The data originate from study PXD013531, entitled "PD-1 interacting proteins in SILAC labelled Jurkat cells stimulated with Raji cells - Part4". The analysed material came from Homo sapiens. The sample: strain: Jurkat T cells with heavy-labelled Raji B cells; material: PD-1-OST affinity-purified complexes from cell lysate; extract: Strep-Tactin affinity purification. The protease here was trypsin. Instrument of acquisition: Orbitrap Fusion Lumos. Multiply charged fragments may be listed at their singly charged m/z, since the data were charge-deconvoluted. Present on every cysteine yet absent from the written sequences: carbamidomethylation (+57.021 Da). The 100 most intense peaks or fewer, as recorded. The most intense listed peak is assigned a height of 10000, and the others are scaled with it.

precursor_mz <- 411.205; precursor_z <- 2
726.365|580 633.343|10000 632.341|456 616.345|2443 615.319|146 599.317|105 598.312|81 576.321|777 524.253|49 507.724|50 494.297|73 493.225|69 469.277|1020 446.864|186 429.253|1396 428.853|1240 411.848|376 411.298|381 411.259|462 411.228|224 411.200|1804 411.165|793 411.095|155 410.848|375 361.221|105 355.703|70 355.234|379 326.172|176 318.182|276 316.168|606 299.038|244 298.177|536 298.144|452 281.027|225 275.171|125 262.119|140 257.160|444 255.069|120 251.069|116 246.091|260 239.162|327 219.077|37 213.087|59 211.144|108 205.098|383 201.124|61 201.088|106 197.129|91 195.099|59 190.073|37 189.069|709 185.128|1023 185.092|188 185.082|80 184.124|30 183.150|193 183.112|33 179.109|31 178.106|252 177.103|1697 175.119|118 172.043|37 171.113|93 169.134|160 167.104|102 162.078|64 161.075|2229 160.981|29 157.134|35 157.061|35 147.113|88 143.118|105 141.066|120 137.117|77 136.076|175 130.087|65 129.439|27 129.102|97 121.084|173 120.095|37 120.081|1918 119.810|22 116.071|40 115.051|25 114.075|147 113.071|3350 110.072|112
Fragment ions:
- 120.081: imm(F)
- 121.084: imm(F) 13C
- 161.075: a2
- 162.078: a2 13C
- 177.103: int GF-CO
- 178.106: int GF-CO 13C
- 179.109: int GF-CO 13C2
- 185.128: y1
- 189.069: b2
- 190.073: b2 13C
- 205.098: int GF
- 246.091: b3
- 316.168: y2
- 318.182: int GFL
- 429.253: y3
- 576.321: y4
- 633.343: y5
Assignment: GMGFLMR(+10) (very strong, 99%)
Elemental formula: C29[13C]6H58N6[15N]4O8S2
Theoretical neutral mass: 820.3963 Da
Intensity explained: 51%
Bonds covered: 5 of 6
Taxon: Homo sapiens